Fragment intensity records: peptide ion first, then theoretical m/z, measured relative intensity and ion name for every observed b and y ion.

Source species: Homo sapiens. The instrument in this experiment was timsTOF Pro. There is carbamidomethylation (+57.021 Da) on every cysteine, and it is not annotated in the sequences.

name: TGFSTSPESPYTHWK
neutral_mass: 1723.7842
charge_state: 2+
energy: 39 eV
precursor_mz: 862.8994
mass_to_charge: [1144.542, 333.192, 831.415, 581.257, 393.177, 918.447, 678.309, 306.145, 470.251, 571.299, 894.384, 1332.622, 807.352, 494.225, 1047.489, 1255.548, 1231.574, 1419.654, 734.362, 1154.500, 1392.607]
i: [999, 376, 338, 279, 223, 212, 202, 191, 185, 174, 157, 157, 146, 136, 132, 132, 122, 115, 97, 90, 87]
ion: ["y9", "y2", "y6", "b6", "b4", "y7", "b7", "b3", "y3", "y4", "b9", "y11", "b8", "b5", "y8", "b12", "y10", "y12", "y5", "b11", "b13"]

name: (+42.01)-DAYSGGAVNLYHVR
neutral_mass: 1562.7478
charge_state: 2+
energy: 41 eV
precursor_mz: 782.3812
mass_to_charge: [392.145, 1172.617, 1028.564, 900.505, 479.177, 229.082, 274.187, 801.437, 1085.585, 593.220, 664.257, 763.326, 574.310, 536.199, 411.246, 1389.643, 687.394, 971.542, 1335.680]
i: [999, 721, 562, 545, 522, 482, 460, 437, 403, 386, 386, 380, 329, 318, 221, 125, 74, 57, 57]
ion: ["b3", "y11", "y9", "y7", "b4", "b2", "y2", "y6", "y10", "b6", "b7", "b8", "y4", "b5", "y3", "b13", "y5", "y8", "y12"]

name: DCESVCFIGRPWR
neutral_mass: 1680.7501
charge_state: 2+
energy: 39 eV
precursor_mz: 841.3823
mass_to_charge: [591.208, 492.139, 361.198, 458.251, 405.107, 898.307, 276.065, 931.526, 1011.391]
i: [999, 888, 633, 621, 555, 544, 400, 355, 255]
ion: ["b5", "b4", "y2", "y3", "b3", "b7", "b2", "y7", "b8"]

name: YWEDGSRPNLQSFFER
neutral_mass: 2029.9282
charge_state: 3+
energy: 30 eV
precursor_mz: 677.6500
mass_to_charge: [719.365, 776.879, 934.440, 841.400, 350.150, 451.230, 685.330, 864.394]
i: [999, 614, 614, 530, 493, 470, 421, 397]
ion: ["y12^2", "y13^2", "y15^2", "y14^2", "b2", "y3", "y5", "b14^2"]